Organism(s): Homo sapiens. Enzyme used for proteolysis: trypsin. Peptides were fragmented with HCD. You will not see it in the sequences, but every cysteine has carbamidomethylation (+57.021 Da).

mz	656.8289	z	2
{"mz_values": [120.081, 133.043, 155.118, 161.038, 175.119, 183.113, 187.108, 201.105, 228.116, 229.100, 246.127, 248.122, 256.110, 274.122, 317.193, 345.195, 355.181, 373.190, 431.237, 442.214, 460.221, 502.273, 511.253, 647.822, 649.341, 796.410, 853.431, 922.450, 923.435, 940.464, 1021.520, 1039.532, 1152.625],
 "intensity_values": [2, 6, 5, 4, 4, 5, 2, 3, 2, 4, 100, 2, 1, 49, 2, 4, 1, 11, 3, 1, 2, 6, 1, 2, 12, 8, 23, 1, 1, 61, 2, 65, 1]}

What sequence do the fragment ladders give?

Neutral mass 1311.643 Da (precursor m/z 656.8289, 2+).

y series (read from the C-terminus; start 19.018, water plus a proton):
y1 175.119: +156.101 = R
y3 317.193: +142.074 = tentatively A + A
y4 431.237: +114.044 = N
y5 502.273: +71.036 = A
y6 649.341: +147.068 = F
y7 796.410: +147.069 = F
y8 853.431: +57.021 = G
y9 940.464: +87.033 = S
y10 1039.532: +99.068 = V
y11 1152.625: +113.093 = L/I
Between the last y ion and the whole peptide (MH+): 160.03 = C(+57.02)

Reading from the N-terminal end, the b series starts at a proton (1.007):
b2 274.122: +273.115 = a gap consistent with C(+57.02) + L/I, or S + W
b3 373.190: +99.068 = V
b4 460.221: +87.031 = S

Reading, N- to C-terminus: CLVSGFFAN<gap 142.074>R (unresolved stretches are given as masses). I and L are not distinguished.

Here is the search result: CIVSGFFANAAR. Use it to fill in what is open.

- AA: calculated 142.074, observed 142.074
Total: 1311.639 Da calculated, 1311.643 Da from the precursor.

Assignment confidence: 99%
Fragment ions: 120.08 (F immonium); 133.04 (a1); 175.12 (y1); 187.11 (int VS); 246.13 (a2); 256.11 (b2-H2O); 274.12 (b2); 317.19 (y3); 345.20 (a3); 355.18 (b3-H2O); 373.19 (b3); 431.24 (y4); 442.21 (b4-H2O); 460.22 (b4); 502.27 (y5); 647.82 (precursor-H2O²⁺); 649.34 (y6); 796.41 (y7); 853.43 (y8); 922.45 (y9-H2O); 923.44 (y9-NH3); 940.46 (y9); 1021.52 (y10-H2O); 1039.53 (y10); 1152.63 (y11)